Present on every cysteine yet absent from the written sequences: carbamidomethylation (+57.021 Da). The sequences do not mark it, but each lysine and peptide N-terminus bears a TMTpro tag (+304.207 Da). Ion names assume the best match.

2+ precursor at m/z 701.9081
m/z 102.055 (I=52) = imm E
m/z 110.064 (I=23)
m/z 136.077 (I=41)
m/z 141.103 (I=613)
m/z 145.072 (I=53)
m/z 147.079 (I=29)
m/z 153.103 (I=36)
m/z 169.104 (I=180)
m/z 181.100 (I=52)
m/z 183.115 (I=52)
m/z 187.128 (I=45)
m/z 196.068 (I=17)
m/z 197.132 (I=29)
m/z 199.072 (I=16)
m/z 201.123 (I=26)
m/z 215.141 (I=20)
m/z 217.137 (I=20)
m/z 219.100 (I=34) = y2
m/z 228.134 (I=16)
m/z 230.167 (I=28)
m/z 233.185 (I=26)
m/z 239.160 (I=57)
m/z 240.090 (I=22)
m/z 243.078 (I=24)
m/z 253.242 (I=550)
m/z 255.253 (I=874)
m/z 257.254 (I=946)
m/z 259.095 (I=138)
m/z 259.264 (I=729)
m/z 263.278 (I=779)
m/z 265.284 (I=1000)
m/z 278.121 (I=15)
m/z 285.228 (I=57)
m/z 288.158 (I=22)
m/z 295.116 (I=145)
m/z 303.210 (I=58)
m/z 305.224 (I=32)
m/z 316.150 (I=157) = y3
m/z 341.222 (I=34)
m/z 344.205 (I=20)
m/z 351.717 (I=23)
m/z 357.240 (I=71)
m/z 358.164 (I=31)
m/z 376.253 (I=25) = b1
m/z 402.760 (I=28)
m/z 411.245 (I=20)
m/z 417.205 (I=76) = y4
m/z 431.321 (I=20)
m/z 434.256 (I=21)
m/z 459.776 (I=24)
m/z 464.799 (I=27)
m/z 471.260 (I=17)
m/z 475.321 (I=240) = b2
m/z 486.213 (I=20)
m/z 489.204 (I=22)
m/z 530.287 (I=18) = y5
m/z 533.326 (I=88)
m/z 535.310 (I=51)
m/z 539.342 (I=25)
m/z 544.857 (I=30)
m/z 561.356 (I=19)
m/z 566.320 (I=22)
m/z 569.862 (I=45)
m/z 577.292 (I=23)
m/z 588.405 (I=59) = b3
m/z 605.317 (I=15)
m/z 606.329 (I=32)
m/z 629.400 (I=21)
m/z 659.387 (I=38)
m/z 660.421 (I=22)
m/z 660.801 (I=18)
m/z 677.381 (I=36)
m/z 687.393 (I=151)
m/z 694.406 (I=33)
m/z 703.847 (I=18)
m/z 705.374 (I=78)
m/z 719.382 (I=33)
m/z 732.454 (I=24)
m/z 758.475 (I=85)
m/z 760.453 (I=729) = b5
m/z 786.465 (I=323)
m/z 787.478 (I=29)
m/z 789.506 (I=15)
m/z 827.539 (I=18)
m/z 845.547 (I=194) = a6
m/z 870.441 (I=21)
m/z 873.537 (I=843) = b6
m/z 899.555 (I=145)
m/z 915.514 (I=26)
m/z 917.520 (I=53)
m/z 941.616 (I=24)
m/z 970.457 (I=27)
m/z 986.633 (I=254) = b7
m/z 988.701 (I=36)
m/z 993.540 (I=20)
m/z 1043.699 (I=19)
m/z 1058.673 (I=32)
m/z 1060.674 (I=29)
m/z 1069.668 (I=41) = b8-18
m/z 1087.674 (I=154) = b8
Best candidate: AVLDGLLTPAE
Conf.: confident, 99%
Monoisotopic mass: 1401.8040 Da; Mass error: -1.7 ppm; Matched intensity: 24%; Cleavages seen: 8 of 10; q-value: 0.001; Termini: one end was not made by the enzyme

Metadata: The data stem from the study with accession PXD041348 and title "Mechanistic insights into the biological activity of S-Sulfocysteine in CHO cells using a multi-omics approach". In terms of species, the sample is from Cricetulus griseus. Sample conditions: run type: fraction series; strain: CHO-K1 GS; material: cells; extract: tryptic peptides, high pH reversed-phase fraction; fraction: fraction 2. Digestion was done with trypsin. Mass spectrometer: timsTOF Pro.